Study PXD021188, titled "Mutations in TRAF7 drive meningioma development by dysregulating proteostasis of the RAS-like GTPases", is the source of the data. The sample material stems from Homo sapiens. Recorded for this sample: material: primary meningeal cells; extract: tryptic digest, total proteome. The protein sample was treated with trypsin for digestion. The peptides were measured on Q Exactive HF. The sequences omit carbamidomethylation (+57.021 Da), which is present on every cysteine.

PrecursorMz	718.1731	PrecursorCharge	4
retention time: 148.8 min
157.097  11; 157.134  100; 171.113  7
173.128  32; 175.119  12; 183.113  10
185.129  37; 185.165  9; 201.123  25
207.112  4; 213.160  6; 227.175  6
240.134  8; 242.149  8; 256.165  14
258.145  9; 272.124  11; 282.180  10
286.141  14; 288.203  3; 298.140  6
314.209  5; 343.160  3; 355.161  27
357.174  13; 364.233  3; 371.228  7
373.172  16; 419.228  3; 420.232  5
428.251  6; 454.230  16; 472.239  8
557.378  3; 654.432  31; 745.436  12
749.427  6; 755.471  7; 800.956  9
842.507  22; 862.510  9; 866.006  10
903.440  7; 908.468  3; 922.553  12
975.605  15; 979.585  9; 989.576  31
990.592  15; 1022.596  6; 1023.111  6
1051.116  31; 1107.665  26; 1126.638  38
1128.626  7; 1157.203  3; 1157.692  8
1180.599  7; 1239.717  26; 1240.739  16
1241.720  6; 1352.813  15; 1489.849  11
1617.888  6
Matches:
1. ALGDVTVLGSLLLQHLLHFSTPGLVLR [99%]
Modifications: none
Chemical formula: C133H221N35O35
Bond coverage: 20 of 26
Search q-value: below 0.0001
Taxon: Homo sapiens
Ions assigned: y1 (175.119) | y2 (288.203) | y5 (557.378) | y6 (654.432) | y7 (755.471) | y8 (842.507) | y9 (989.576) | y10 (1126.638) | y11 (1239.717) | y12 (1352.813) | y13 (1489.849) | y13^2+ (745.436) | y15^2+ (866.006) | y16^2+ (922.553) | y18^2+ (1022.596) | y19^2+ (1051.116) | y20^2+ (1107.665) | y21^2+ (1157.203) | b2 (185.129) | b3 (242.149) | b4 (357.174) | y14-NH3^2+ (800.956) | a2 (157.134) | internal-LG (171.113) | internal-VT-CO (173.128) | internal-VT-H2O (183.113) | internal-VL-CO (185.165) | internal-VT (201.123) | internal-VL (213.160) | internal-LL (227.175) | internal-LGS-H2O (240.134) | internal-LGS (258.145) | internal-GDV (272.124) | internal-LGD (286.141) | internal-TVL (314.209) | internal-STPG (343.160) | internal-HLL (364.233) | internal-TVLG (371.228) | internal-GDVT (373.172)